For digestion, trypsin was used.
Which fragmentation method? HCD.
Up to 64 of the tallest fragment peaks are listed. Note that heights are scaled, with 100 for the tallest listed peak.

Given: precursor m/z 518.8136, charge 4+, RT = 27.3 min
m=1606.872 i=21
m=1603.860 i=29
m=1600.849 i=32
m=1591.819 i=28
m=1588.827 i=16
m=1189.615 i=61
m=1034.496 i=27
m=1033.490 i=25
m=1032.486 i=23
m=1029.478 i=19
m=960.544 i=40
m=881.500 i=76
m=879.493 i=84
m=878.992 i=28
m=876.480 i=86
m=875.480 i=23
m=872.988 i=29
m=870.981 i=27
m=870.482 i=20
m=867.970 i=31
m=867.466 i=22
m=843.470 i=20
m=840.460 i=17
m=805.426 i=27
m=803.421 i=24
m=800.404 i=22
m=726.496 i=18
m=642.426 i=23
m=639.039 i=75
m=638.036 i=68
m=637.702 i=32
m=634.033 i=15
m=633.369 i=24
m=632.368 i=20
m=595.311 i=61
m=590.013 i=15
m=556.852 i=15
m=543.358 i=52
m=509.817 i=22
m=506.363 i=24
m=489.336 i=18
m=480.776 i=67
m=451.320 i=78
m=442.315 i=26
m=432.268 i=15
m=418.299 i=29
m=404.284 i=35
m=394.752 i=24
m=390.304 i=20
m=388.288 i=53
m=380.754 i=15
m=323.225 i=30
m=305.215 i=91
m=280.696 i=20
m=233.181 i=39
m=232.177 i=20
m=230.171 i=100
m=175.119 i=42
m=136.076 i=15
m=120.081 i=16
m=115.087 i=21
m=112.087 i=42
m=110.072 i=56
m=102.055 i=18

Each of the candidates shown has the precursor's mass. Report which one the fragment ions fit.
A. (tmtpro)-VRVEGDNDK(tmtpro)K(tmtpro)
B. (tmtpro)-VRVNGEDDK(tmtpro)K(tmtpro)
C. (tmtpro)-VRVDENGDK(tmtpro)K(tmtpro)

A

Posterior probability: 0.99
Assignments:
102.055 → Imm-E
112.087 → Imm-R-NH3
280.696 → b2²⁺
305.215 → tag ion
394.752 → b4²⁺
404.284 → b1
442.315 → y2²⁺
451.320 → y1
480.776 → b6²⁺
543.358 → b2-NH3
556.852 → y4²⁺
595.311 → b8²⁺
642.426 → b3-NH3
960.544 → b6
1189.615 → b8